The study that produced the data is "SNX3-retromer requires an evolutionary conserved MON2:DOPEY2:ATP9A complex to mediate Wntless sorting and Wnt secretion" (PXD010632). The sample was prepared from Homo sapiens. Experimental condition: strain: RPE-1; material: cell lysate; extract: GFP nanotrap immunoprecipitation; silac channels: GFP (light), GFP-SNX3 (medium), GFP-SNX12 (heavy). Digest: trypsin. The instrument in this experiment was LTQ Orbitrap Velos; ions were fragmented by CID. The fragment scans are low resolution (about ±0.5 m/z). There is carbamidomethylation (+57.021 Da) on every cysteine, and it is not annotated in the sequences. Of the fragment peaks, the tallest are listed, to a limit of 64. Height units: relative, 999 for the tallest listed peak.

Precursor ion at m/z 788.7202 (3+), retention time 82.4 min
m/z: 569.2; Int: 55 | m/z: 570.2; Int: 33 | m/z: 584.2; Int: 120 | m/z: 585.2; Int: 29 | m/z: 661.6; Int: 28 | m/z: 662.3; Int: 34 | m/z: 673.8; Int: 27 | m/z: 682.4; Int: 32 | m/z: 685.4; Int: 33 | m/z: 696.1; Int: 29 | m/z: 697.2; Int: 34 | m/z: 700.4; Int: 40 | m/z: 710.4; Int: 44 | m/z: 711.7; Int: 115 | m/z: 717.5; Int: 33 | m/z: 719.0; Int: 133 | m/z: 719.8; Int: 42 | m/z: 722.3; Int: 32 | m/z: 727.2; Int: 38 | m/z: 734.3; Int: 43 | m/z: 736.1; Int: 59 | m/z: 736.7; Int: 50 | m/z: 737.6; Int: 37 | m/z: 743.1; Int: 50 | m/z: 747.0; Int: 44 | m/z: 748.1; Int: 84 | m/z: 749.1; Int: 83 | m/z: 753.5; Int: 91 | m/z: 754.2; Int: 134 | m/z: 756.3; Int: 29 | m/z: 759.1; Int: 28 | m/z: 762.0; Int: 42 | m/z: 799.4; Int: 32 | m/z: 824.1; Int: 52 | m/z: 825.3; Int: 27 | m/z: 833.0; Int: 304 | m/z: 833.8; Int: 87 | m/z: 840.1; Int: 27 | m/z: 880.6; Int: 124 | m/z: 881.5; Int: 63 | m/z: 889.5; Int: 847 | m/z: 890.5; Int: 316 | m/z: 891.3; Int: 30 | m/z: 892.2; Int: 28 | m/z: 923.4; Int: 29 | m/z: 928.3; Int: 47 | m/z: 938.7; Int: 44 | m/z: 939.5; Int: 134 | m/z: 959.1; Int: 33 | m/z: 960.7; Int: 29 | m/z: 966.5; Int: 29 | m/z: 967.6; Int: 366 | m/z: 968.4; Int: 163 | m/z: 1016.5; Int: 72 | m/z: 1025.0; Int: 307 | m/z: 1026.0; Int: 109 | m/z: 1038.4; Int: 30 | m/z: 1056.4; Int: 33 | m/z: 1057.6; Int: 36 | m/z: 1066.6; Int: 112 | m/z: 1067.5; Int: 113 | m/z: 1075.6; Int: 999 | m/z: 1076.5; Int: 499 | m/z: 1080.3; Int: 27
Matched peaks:
584.2: y6
685.4: y7 +T
799.4: y8 +N
1056.4: y10 +QE
833.0: y15^2
889.5: y16^2 +L
967.6: y18^2 +GV
1025.0: y19^2 +D
1075.6: y20^2 +T
700.4: b7
880.6: y16-H2O^2
1066.6: y20-H2O^2
719.0: y13^2 or b13^2
585.2: y6 13C
Putative IDs:
1. TLTDGVLDINHEQENTPSTSGK[Label:13C(6)15N(2)] (99%)
Error: +2.3 ppm
Bonds covered: 9 of 21
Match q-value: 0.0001
From protein: Liprin-alpha-1 (PPFIA1, Q13136)
Order not fixed by the main ion series: T1-L2, G5-V6, D8-E12, Q13-E14, P17-K22